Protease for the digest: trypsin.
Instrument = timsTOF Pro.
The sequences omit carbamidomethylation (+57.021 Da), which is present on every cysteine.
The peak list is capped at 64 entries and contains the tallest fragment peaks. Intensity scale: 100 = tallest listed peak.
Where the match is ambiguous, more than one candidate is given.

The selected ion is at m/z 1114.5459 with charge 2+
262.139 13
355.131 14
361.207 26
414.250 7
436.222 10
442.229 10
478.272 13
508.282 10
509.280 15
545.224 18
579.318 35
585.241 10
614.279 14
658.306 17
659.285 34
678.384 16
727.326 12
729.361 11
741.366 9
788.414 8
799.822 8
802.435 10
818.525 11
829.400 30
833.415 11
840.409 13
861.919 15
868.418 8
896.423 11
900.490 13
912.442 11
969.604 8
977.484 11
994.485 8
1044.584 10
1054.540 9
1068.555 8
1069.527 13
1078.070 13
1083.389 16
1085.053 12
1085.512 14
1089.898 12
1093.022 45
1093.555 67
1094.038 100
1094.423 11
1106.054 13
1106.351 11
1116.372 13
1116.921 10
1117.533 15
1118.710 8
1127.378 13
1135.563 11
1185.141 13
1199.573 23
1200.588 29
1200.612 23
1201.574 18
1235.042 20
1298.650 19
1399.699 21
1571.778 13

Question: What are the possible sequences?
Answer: ATDEQLK[Carbamyl]TVMENFVAFVDK
Assignment confidence: highly likely, 90%

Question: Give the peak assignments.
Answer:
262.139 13 y2
355.131 14 n/a
361.207 26 y3
414.250 7 n/a
436.222 10 n/a
442.229 10 n/a
478.272 13 n/a
508.282 10 y4
509.280 15 n/a
545.224 18 b5
579.318 35 y5
585.241 10 n/a
614.279 14 n/a
658.306 17 b6
659.285 34 n/a
678.384 16 y6
727.326 12 n/a
729.361 11 n/a
741.366 9 n/a
788.414 8 n/a
799.822 8 n/a
802.435 10 n/a
818.525 11 n/a
829.400 30 b7
833.415 11 n/a
840.409 13 n/a
861.919 15 n/a
868.418 8 n/a
896.423 11 n/a
900.490 13 n/a
912.442 11 b8-H2O
969.604 8 n/a
977.484 11 n/a
994.485 8 n/a
1044.584 10 n/a
1054.540 9 n/a
1068.555 8 y9
1069.527 13 n/a
1078.070 13 n/a
1083.389 16 n/a
1085.053 12 n/a
1085.512 14 n/a
1089.898 12 n/a
1093.022 45 n/a
1093.555 67 n/a
1094.038 100 n/a
1094.423 11 n/a
1106.054 13 precursor-NH3²⁺
1106.351 11 n/a
1116.372 13 n/a
1116.921 10 n/a
1117.533 15 n/a
1118.710 8 n/a
1127.378 13 n/a
1135.563 11 n/a
1185.141 13 n/a
1199.573 23 y10
1200.588 29 n/a
1200.612 23 n/a
1201.574 18 n/a
1235.042 20 n/a
1298.650 19 y11
1399.699 21 y12
1571.778 13 n/a